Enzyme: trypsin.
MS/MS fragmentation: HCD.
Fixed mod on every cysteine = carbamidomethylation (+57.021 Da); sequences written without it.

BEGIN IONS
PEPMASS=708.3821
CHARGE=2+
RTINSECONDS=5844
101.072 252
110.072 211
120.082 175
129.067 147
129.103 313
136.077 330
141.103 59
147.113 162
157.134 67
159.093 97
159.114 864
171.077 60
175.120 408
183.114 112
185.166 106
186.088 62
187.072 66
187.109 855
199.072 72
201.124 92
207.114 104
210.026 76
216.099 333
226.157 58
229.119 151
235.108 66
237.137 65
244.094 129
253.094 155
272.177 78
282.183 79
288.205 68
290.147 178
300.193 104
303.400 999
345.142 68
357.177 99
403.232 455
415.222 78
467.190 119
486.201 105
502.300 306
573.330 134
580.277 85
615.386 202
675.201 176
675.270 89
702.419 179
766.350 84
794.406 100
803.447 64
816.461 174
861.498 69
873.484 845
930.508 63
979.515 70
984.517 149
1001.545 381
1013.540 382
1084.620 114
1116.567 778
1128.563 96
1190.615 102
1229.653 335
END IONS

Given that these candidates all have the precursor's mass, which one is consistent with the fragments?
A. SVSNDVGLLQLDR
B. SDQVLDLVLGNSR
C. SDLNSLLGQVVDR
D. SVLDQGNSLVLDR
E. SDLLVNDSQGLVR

Select D (SVLDQGNSLVLDR). b and y ions matched in the spectrum: 6 for A, 2 for B, 2 for C, 15 for D and 1 for E.

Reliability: 99%
Assigned peaks: 101.072 [imm. Q], 159.114 [a2], 175.120 [y1], 183.114 [int SL-18], 186.088 [int QG], 187.109 [b2], 201.124 [int SL], 216.099 [int DQ-28], 229.119 [int LD], 244.094 [int DQ], 282.183 [b3-18], 290.147 [y2], 300.193 [b3], 357.177 [int LDQ], 403.232 [y3], 415.222 [b4], 502.300 [y4], 615.386 [y5], 702.419 [y6], 816.461 [y7], 873.484 [y8], 984.517 [y9-17], 1001.545 [y9], 1013.540 [b10], 1116.567 [y10], 1229.653 [y11]